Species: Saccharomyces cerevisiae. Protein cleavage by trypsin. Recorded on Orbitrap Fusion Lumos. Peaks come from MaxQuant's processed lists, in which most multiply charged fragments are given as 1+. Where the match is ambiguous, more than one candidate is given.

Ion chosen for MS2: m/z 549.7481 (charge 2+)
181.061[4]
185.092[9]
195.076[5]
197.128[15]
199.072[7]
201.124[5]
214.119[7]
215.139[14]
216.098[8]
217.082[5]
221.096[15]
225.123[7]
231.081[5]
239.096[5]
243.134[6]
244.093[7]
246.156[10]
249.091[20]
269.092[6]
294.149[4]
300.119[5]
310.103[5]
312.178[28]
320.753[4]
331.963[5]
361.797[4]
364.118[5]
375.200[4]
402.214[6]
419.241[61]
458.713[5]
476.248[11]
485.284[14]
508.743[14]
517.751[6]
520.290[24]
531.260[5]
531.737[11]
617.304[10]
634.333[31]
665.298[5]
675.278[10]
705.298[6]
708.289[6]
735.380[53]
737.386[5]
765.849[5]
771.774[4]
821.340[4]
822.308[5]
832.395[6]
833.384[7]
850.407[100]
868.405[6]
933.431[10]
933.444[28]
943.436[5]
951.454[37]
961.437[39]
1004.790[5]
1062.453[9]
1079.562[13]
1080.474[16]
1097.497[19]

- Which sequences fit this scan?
  M[Oxidation]TDTNTPFR [high, 99%]

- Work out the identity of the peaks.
  b2-64 at 185.09 | int. TD-18 at 199.07 | int. TN at 216.10 | int. TD at 217.08 | a2 at 221.10 | b2-18 at 231.08 | b2 at 249.09 | b3-64 at 300.12 | b3 at 364.12 | y3-17 at 402.21 | y3 at 419.24 | precursor-64^2+ at 517.75 | y4 at 520.29 | y5-17 at 617.30 | y5 at 634.33 | y6 at 735.38 | y7-18 at 832.40 | y7-17 at 833.38 | y7 at 850.41 | y8-18 at 933.44 | y8 at 951.45

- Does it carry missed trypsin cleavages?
  It has none.

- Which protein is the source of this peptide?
  General negative regulator of transcription subunit 1 (CDC39, P25655), residues 521 to 529.